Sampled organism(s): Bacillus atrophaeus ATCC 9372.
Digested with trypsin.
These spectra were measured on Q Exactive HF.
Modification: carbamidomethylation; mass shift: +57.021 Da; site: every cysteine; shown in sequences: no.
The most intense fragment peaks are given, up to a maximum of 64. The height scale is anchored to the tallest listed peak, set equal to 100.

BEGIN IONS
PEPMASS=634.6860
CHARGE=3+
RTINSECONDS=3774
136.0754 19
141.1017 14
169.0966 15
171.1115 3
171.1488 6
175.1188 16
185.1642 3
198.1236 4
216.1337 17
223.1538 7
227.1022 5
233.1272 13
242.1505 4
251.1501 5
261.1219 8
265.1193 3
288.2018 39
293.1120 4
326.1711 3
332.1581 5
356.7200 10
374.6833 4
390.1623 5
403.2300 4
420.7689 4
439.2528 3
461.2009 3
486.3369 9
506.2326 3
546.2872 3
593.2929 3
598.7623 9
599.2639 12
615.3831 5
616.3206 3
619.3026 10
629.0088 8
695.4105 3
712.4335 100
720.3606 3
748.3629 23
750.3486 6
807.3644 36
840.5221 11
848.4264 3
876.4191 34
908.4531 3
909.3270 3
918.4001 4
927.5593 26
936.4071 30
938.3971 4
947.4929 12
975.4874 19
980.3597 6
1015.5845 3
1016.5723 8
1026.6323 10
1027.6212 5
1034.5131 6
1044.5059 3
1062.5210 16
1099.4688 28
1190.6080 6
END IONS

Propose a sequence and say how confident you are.
  REGYELQVSKPEVIVR (99%)

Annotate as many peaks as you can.
- 712.43: y6+
- 876.42: b7+
- 927.56: y8+
- 748.36: b6+
- 975.49: b8+
- 136.08: imm Y
- 216.13: int. SK
- 175.12: y1+
- 1062.52: b9+
- 947.49: a8+
- 840.52: y7+
- 1026.63: y9+
- 356.72: y6++
- 486.34: y4+
- 629.01: prec-NH3+++
- 1190.61: b10+
- 227.10: int. PE
- 615.38: y5+
- 374.68: b6++
- 293.11: int. YE
- 420.77: y7++
- 198.12: int. SK-H2O
- 242.15: int. LQ
- 265.12: int. YE-CO
- 720.36: a6+
- 326.17: int. PEV
- 848.43: a7+
- 506.23: b4+
- 1044.51: b9-H2O+
- 695.41: y6-NH3+
- 439.25: int. PEVI

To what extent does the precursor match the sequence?
Referenced to the computed m/z of 634.6863, the error is -0.5 ppm.